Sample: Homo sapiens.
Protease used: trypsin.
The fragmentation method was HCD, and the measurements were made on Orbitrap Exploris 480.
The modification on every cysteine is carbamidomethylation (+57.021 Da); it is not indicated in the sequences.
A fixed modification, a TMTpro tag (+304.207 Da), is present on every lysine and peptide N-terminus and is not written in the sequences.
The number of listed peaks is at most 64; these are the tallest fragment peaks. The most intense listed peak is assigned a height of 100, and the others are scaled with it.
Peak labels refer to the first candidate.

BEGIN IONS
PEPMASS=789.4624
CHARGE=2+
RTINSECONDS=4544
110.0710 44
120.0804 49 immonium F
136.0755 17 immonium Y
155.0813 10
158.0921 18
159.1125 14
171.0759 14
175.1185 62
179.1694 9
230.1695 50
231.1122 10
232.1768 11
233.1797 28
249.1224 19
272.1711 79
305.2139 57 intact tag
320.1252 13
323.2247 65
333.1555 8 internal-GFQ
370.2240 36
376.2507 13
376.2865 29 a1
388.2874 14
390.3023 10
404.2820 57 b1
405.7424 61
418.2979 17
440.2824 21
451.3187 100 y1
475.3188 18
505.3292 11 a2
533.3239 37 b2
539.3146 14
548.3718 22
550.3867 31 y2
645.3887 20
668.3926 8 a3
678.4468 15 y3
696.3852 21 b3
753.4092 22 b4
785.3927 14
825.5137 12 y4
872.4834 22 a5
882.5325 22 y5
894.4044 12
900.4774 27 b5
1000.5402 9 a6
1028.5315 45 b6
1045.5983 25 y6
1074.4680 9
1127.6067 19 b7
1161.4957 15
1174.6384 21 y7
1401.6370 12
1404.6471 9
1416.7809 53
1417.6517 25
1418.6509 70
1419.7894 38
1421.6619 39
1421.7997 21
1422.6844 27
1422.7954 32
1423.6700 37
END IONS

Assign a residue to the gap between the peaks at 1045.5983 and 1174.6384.
Subtraction gives 129.0401, which matches the residue mass of glutamate (E) (129.0426).

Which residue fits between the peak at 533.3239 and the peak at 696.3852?
A residue mass of 163.0633, that of tyrosine (Y), matches the observed gap of 163.0613.

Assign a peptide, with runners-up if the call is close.
VEYGFQVK
Reliability: almost certain, 99%

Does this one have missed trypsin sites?
Zero missed sites.

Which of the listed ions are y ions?
y1, y2, y3, y4, y5, y6 and y7.

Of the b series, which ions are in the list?
b1, b2, b3, b4, b5, b6 and b7.

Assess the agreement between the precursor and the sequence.
The calculated m/z equals 789.4628; accordingly, the error equals -0.5 ppm.